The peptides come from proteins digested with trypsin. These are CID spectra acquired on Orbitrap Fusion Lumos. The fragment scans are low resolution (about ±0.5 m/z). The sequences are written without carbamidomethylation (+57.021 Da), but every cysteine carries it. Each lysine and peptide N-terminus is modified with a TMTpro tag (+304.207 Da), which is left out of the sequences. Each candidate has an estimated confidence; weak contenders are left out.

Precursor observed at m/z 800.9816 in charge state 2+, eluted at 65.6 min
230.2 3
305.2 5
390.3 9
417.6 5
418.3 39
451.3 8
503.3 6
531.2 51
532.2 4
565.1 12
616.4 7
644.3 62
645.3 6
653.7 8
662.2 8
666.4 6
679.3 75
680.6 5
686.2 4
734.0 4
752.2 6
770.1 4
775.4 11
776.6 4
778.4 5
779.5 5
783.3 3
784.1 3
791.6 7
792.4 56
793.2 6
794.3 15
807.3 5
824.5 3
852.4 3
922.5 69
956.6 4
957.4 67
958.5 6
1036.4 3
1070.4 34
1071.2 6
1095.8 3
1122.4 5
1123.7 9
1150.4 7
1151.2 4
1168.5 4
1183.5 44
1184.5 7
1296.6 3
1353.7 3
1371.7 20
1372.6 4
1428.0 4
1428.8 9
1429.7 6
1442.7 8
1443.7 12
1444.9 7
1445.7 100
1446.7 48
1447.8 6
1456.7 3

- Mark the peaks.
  {"451.3": "y1", "565.1": "y2", "679.3": "y3", "794.3": "y4", "957.4": "y5", "1070.4": "y6", "1183.5": "y7", "418.3": "b1", "531.2": "b2", "644.3": "b3", "807.3": "b4", "922.5": "b5", "1036.4": "b6", "1150.4": "b7", "662.2": "y3-NH3", "390.3": "a1", "503.3": "a2", "616.4": "a3", "532.2": "b2 isotope", "645.3": "b3 isotope", "958.5": "y5 isotope", "1071.2": "y6 isotope", "1184.5": "y7 isotope"}

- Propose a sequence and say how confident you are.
  LLIYDNNK
Reliability: confident, 99%
Close rivals: none

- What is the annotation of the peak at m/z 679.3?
  m/z 679.3 = y3; the last 3 residues (NNK), charge 1+.

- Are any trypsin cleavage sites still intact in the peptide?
  Zero.

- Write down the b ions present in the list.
  b1, b2, b3, b4, b5, b6 and b7.